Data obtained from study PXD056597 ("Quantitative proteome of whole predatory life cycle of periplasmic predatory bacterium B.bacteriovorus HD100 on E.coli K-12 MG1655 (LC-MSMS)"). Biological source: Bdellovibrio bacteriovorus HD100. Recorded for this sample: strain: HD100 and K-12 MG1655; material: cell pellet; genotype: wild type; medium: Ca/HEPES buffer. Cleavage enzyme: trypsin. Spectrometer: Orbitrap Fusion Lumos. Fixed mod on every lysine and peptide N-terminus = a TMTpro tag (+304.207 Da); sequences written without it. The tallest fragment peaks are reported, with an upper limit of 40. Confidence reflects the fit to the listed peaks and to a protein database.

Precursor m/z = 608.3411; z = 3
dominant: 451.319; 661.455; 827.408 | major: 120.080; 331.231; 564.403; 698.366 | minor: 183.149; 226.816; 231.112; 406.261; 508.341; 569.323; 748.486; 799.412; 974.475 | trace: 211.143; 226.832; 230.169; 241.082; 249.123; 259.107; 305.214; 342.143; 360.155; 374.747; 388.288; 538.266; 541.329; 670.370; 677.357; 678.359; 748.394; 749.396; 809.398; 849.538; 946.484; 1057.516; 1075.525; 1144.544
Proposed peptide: TYEEFTSPLK (confidence 0.99)
Modifications: only the fixed ones | Mass error: +0.3 ppm | Intensity explained: 87% | Bond coverage: 9 of 9 | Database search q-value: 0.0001 | Protein: Adenylate kinase (adk, P61115) | Organism: Bdellovibrio bacteriovorus | Measured neutral mass: 1822.001 Da | Stretches of unproven order: none
Fragment matches: 120.08 -> imm(F); 183.15 -> internal PL-CO; 211.14 -> internal PL; 231.11 -> internal FT-H2O; 249.12 -> internal FT; 305.21 -> tag ion; 331.23 -> y3 2+; 374.75 -> y4 2+; 406.26 -> b1; 451.32 -> y1; 541.33 -> a2; 564.40 -> y2; 569.32 -> b2; 661.46 -> y3; 670.37 -> a3; 698.37 -> b3; 748.49 -> y4; 799.41 -> a4; 809.40 -> b4-H2O; 827.41 -> b4; 849.54 -> y5; 946.48 -> a5; 974.48 -> b5; 1057.52 -> b6-H2O; 1075.53 -> b6; 1144.54 -> b7-H2O